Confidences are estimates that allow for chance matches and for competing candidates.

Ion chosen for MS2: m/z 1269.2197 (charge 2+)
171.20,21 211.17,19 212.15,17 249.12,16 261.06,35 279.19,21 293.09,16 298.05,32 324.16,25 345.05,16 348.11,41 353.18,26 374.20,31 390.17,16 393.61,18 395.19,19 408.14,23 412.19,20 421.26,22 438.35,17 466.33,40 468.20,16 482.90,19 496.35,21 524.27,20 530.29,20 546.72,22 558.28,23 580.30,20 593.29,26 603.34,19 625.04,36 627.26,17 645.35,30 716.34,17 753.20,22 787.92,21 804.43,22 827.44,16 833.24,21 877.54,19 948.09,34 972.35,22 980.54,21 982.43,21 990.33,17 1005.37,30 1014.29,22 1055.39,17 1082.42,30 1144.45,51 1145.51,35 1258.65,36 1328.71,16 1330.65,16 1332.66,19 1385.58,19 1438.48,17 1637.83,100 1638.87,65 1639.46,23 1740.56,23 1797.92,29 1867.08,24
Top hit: YLAPLIAASPVLALNILSDIDAQR - fairly high, 90%
Modifications: none | Calculated mass: 2536.4265 Da | Precursor mass error: -0.6 ppm | Matched intensity: 28% | Backbone bonds with an ion: 8 of 23 | Protein: DUF2079 domain-containing protein (Tery_0414, Q119E7) | Position in protein: 284-307 | Residues whose order the peaks leave open: Y1-A3, P4-L5, A7-S9, P10-L12, A13-L14, N15-L17, S18-D21, A22-R24
Fragment matches:
171.20,21[unassigned] 211.17,19[unassigned] 212.15,17[unassigned] 249.12,16[a2] 261.06,35[unassigned] 279.19,21[unassigned] 293.09,16[unassigned] 298.05,32[unassigned] 324.16,25[unassigned] 345.05,16[unassigned] 348.11,41[b3] 353.18,26[unassigned] 374.20,31[y3] 390.17,16[unassigned] 393.61,18[unassigned] 395.19,19[unassigned] 408.14,23[unassigned] 412.19,20[unassigned] 421.26,22[unassigned] 438.35,17[unassigned] 466.33,40[unassigned] 468.20,16[unassigned] 482.90,19[unassigned] 496.35,21[unassigned] 524.27,20[unassigned] 530.29,20[a5] 546.72,22[unassigned] 558.28,23[b5] 580.30,20[unassigned] 593.29,26[unassigned] 603.34,19[unassigned] 625.04,36[unassigned] 627.26,17[unassigned] 645.35,30[unassigned] 716.34,17[unassigned] 753.20,22[unassigned] 787.92,21[unassigned] 804.43,22[y7] 827.44,16[unassigned] 833.24,21[unassigned] 877.54,19[unassigned] 948.09,34[unassigned] 972.35,22[unassigned] 980.54,21[unassigned] 982.43,21[unassigned] 990.33,17[unassigned] 1005.37,30[unassigned] 1014.29,22[unassigned] 1055.39,17[unassigned] 1082.42,30[unassigned] 1144.45,51[y10] 1145.51,35[y10 isotope] 1258.65,36[unassigned] 1328.71,16[y12] 1330.65,16[unassigned] 1332.66,19[unassigned] 1385.58,19[unassigned] 1438.48,17[unassigned] 1637.83,100[y15] 1638.87,65[y15 isotope] 1639.46,23[unassigned] 1740.56,23[unassigned] 1797.92,29[unassigned] 1867.08,24[y18]

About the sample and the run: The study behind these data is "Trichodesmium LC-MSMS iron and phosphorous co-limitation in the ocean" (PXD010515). Species of origin: Trichodesmium erythraeum IMS101. The proteins were cleaved with trypsin. Mass spectrometer: Orbitrap Fusion. The fragment scans are low resolution (about ±0.5 m/z).